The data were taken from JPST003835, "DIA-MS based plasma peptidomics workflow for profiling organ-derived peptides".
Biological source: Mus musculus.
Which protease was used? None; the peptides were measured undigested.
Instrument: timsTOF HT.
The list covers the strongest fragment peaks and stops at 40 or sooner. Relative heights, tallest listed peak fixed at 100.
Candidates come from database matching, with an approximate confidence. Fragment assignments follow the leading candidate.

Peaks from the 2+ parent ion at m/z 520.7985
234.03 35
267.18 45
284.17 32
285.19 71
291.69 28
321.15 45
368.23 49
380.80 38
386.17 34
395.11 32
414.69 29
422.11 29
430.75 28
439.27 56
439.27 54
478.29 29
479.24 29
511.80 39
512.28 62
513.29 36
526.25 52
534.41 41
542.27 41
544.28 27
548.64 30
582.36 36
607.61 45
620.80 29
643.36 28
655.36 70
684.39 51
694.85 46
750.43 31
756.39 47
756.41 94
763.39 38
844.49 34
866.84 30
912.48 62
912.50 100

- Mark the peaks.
  b3-H2O 267.18, b3 285.19, y2-NH3 321.15, b4-H2O 368.23, prec-H2O++ 511.80, prec-NH3++ 512.28, y4 542.27, y5 655.36, y6 756.41, y8 912.50

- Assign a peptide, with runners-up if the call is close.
  KGVTLGFRY (confidence 0.99)

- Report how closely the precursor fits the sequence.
  m/z (calc) = 520.7980; error = +0.9 ppm.

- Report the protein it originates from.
  Large ribosomal subunit protein uL6 (Rpl9, P51410), residues 82 to 90.

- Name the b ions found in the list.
  b3.